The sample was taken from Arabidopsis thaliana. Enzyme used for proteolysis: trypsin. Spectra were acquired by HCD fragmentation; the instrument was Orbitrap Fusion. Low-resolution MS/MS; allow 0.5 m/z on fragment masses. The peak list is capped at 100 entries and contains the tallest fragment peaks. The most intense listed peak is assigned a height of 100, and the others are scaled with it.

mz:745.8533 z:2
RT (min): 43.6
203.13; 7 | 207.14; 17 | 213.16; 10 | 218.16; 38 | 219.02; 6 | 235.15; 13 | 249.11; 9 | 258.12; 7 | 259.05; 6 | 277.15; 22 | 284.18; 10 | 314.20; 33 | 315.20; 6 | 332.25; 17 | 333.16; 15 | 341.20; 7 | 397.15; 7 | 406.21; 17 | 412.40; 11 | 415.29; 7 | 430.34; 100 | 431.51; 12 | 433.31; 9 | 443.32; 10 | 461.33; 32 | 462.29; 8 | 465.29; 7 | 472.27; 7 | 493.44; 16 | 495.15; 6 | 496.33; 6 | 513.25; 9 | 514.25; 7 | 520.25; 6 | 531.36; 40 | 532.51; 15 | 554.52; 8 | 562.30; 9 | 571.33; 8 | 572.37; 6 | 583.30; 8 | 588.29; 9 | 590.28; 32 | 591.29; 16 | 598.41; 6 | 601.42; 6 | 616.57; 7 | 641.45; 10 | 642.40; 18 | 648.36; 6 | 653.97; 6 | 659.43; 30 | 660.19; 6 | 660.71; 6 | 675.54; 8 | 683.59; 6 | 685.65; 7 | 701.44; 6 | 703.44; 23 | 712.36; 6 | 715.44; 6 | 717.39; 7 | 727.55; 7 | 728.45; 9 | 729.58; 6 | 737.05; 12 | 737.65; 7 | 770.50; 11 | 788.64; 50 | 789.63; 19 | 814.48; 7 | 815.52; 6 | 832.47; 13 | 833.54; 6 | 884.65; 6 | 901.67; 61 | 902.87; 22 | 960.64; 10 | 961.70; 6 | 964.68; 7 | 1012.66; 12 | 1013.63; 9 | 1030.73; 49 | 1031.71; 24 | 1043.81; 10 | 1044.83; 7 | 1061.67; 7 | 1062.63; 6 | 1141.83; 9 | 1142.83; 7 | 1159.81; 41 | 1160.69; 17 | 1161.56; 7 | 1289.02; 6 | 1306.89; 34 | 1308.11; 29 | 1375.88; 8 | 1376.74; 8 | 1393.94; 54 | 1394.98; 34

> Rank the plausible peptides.
1. PSFEELEQTPDAK [0.99]

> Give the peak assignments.
430.34 → y4
901.67 → y8
1393.94 → y12
788.64 → y7
1030.73 → y9
1159.81 → y10
531.36 → y5
218.16 → y2
1306.89 → y11
1394.98 → y12 isotope
314.20 → b3-H2O
590.28 → b5
461.33 → b4
659.43 → y6
1031.71 → y9 isotope
703.44 → b6
902.87 → y8 isotope
789.63 → y7 isotope
642.40 → y6-NH3
1160.69 → y10 isotope
332.25 → b3
591.29 → b5 isotope
532.51 → y5 isotope
832.47 → b7
737.05 → prec-H2O++
1012.66 → y9-H2O
431.51 → y4 isotope
770.50 → y7-H2O
412.40 → y4-H2O
443.32 → b4-H2O
960.64 → b8
641.45 → y6-H2O
562.30 → a5
433.31 → a4
1013.63 → y9-H2O isotope
462.29 → b4 isotope
675.54 → a6
814.48 → b7-H2O
1061.67 → b9
961.70 → b8 isotope
833.54 → b7 isotope
653.97 → y11++
884.65 → y8-NH3
1062.63 → b9 isotope

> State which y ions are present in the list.
y2, y4, y5, y6, y7, y8, y9, y10, y11 and y12.